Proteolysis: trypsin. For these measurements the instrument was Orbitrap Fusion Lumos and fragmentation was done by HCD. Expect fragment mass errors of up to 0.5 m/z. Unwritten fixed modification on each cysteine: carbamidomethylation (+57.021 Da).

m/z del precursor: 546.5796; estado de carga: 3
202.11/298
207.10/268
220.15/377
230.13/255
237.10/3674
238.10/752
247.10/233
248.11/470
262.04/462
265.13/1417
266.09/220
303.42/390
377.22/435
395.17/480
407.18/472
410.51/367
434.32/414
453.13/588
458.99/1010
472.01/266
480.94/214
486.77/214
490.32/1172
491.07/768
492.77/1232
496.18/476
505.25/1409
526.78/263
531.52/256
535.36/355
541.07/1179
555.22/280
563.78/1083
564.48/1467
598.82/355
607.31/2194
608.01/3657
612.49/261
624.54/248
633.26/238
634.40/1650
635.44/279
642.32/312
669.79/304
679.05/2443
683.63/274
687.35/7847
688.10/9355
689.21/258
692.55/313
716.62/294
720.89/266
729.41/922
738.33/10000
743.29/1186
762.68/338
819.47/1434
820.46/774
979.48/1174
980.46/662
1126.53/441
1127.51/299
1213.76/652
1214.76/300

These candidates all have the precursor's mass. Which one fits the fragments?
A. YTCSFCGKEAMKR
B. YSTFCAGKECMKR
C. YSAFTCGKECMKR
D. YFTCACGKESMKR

YTCSFCGKEAMKR, candidate A. How many b and y ions match? 16 for A, 5 for B, 3 for C and 3 for D.

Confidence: confident, 99%
Ions assigned: 303.42 -> y2+, 434.32 -> y3+, 505.25 -> y4+, 634.40 -> y5+, 819.47 -> y7+, 979.48 -> y8+, 490.32 -> y8++, 1126.53 -> y9+, 563.78 -> y9++, 1213.76 -> y10+, 607.31 -> y10++, 687.35 -> y11++, 458.99 -> y11+++, 738.33 -> y12++, 265.13 -> b2+, 247.10 -> b2-H2O+, 407.18 -> b3-H2O+, 237.10 -> a2+, 635.44 -> y5+ M+1, 820.46 -> y7+ M+1, 980.46 -> y8+ M+1, 1127.51 -> y9+ M+1, 1214.76 -> y10+ M+1